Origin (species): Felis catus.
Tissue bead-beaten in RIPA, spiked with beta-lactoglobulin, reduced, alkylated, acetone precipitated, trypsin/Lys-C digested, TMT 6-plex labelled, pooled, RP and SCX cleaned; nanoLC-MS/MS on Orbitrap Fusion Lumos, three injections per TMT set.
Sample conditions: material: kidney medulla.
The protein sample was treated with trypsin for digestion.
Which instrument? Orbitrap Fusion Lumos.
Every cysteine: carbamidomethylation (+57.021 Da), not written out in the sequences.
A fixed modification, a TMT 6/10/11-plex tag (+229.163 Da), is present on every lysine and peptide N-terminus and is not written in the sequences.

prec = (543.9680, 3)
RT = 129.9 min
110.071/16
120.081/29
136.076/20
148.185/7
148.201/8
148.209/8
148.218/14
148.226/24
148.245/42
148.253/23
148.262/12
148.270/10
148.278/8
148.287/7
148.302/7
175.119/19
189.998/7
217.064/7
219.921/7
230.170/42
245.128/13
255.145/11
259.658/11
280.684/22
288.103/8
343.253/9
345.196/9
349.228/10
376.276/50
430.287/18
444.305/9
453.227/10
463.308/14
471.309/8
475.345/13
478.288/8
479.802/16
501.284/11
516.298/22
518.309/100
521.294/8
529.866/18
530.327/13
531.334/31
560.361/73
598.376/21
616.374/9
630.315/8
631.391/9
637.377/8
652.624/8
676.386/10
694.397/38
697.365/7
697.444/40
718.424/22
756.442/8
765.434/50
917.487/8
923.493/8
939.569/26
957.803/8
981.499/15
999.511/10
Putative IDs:
#1 LTSYAM(ox)SIPFVR	high, 99%
PTMs: oxidation on M6
Chemical formula: C72[13C]4H121N16[15N]O20S
Calculated monoisotopic mass: 1628.8799 Da
Mass error: +1.4 ppm
Bond coverage: 9 of 11
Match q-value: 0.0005
Source protein: enoyl-CoA hydratase (HADHA, A0ABI7XMS2)
Fragment matches:
175.12  y1
518.31  y4
259.66  y4++
631.39  y5
718.42  y6
343.25  b1
444.31  b2
531.33  b3
694.40  b4
765.43  b5
999.51  b7
501.28  y4-NH3
676.39  b4-H2O
981.50  b7-H2O
120.08  immonium F
136.08  immonium Y
230.17  tag ion